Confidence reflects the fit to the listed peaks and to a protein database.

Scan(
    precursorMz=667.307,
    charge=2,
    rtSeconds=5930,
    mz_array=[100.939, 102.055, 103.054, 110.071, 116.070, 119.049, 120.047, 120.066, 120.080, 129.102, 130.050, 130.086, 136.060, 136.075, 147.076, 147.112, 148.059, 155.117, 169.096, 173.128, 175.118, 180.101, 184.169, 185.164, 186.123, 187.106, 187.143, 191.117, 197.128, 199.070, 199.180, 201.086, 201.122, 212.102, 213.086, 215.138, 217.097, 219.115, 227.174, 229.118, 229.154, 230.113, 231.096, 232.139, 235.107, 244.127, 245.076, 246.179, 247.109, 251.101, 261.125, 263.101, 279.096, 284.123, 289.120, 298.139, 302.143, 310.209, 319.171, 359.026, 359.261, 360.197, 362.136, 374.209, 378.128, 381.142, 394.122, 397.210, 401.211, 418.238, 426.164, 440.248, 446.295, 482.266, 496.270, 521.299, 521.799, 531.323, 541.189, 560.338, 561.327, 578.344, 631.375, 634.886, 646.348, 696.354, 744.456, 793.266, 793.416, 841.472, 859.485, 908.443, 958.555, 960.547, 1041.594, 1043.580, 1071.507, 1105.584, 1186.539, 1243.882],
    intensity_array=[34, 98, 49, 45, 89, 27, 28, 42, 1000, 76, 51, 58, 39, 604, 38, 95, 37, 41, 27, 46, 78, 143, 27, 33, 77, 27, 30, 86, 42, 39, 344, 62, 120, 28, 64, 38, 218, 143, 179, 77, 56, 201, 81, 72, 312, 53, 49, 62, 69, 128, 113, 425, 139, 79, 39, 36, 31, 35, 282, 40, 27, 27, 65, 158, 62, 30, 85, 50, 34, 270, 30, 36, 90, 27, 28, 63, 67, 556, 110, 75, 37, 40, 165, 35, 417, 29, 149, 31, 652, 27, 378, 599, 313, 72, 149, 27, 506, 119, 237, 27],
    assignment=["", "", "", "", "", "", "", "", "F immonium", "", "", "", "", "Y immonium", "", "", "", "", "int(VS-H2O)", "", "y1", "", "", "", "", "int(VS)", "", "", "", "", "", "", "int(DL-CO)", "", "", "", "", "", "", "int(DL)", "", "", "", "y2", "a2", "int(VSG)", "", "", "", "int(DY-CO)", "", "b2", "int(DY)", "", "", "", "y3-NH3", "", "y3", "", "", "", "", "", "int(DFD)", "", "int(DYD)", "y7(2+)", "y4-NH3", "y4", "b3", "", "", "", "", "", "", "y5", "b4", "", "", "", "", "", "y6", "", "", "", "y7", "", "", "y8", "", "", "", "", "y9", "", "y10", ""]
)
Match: FDYDFDLVSGR (99%)
Modifications: none
Theoretical neutral mass: 1332.5986 Da
Explained intensity: 55%
Cleavages seen: 10 of 10
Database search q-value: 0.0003
Protein match: HPr family phosphocarrier protein (GXM18_20570, A0ABX6JC16)
Measured neutral mass: 1332.599 Da
Order not fixed by the main ion series: none
Probable second peptide in the scan: ILM[+15.9949]VDLANSLVK/2 at m/z 666.38, with y1 147.112, b2 227.174, y2 246.179, y3 359.261, b3 374.209, y4 446.295, y5 560.338, y6 631.375, y7 744.456, y8 859.485, y9 958.555, y10 1105.584

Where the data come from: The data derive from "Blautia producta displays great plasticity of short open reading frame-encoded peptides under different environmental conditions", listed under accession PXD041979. The sample derives from Blautia producta ATCC 27340 = DSM 2950. Protease used: trypsin. Fragment ions were generated by HCD.